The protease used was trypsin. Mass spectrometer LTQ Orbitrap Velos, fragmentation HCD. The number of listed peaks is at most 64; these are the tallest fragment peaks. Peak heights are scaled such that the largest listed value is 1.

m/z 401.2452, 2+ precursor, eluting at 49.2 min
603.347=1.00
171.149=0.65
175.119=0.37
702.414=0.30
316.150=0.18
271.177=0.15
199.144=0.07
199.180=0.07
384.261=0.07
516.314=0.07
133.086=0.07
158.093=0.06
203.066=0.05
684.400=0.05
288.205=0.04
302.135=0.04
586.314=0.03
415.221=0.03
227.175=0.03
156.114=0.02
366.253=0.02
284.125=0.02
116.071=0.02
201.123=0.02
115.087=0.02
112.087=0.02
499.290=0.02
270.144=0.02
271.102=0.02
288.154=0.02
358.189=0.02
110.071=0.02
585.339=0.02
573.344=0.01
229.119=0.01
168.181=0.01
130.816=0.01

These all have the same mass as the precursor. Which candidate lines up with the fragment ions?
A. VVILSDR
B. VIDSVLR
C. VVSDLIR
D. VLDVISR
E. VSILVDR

VVSDLIR, labeled C. For the b and y ions, the match counts are 4 for A, 4 for B, 6 for C, 2 for D and 2 for E.

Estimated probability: 99%
Annotation: imm R-NH3 112.087; y1-NH3+ 158.093; a2+ 171.149; y1+ 175.119; b2+ 199.144; internal LI-CO 199.180; internal DL-CO 201.123; internal SD 203.066; internal LI 227.175; internal DL 229.119; y2-NH3+ 271.177; internal VSD-H2O 284.125; y2+ 288.205; internal VSD 302.135; internal SDL 316.150; y3-NH3+ 384.261; internal VSDL 415.221; y4-NH3+ 499.290; y4+ 516.314; y5-H2O+ 585.339; y5-NH3+ 586.314; y5+ 603.347; y6-H2O+ 684.400; y6+ 702.414